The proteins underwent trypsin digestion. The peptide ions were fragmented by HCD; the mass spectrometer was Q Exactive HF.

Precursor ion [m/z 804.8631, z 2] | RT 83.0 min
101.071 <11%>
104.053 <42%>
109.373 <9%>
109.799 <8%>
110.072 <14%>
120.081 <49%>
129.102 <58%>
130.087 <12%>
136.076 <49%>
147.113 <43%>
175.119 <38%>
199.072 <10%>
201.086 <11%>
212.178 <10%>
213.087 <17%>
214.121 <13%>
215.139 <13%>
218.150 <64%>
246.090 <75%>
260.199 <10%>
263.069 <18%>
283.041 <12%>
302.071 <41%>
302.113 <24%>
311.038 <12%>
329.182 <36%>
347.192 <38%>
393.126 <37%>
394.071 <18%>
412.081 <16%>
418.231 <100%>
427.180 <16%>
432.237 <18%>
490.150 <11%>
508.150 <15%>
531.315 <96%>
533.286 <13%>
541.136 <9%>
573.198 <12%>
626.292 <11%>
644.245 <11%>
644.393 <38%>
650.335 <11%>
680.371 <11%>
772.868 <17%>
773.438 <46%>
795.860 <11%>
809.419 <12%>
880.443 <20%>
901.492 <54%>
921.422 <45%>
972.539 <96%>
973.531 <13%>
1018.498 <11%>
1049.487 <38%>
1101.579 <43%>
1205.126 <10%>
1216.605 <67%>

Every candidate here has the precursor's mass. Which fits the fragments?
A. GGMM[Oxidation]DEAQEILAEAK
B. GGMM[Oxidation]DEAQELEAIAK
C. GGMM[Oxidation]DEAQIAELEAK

Answer: A (GGMM[Oxidation]DEAQEILAEAK). Matches among the b and y ions: 14 for A, 12 for B and 11 for C.

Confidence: very strong, 98%
Peak annotations:
* 101.071 = immonium Q
* 104.053 = immonium M
* 129.102 = y1-H2O
* 130.087 = y1-NH3
* 147.113 = y1
* 201.086 = int EA
* 218.150 = y2
* 246.090 = b3
* 263.069 = int M[Oxidation]D
* 329.182 = y3-H2O
* 347.192 = y3
* 393.126 = b4
* 418.231 = y4
* 490.150 = b5-H2O
* 508.150 = b5
* 531.315 = y5
* 573.198 = b6-CH4SO
* 644.393 = y6
* 772.868 = parent-CH4SO^2+
* 773.438 = y7
* 795.860 = parent-H2O^2+
* 901.492 = y8
* 972.539 = y9
* 1101.579 = y10
* 1216.605 = y11